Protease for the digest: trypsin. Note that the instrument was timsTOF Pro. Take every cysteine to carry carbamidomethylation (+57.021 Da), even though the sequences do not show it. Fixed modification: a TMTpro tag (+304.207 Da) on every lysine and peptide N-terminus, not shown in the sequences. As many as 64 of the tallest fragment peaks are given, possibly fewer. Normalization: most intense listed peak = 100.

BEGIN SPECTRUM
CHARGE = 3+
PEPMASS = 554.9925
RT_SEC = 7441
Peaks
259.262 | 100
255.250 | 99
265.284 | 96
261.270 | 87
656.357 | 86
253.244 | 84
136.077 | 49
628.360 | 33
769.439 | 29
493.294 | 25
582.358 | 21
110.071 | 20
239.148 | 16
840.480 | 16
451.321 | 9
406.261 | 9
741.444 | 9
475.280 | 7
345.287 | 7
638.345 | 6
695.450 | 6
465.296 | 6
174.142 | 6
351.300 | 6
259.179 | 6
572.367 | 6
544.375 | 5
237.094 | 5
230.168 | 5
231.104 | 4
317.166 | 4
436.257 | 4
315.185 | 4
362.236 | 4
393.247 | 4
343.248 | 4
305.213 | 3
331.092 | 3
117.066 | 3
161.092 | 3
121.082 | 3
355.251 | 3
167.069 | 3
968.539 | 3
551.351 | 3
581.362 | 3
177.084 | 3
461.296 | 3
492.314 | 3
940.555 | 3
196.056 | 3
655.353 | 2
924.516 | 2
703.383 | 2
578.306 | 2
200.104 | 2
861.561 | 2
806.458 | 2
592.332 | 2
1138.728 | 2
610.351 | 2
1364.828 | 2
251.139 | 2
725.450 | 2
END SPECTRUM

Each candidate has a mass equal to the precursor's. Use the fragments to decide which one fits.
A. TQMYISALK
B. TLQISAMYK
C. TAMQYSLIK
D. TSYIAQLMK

Choose D, TSYIAQLMK.

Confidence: secure
Peak annotations: 451.321 (y1); 582.358 (y2); 695.450 (y3); 406.261 (b1); 493.294 (b2); 656.357 (b3); 769.439 (b4); 840.480 (b5); 968.539 (b6); 475.280 (b2-H2O); 638.345 (b3-H2O); 465.296 (a2); 628.360 (a3); 741.444 (a4); 136.077 (Y immonium); 305.213 (whole tag)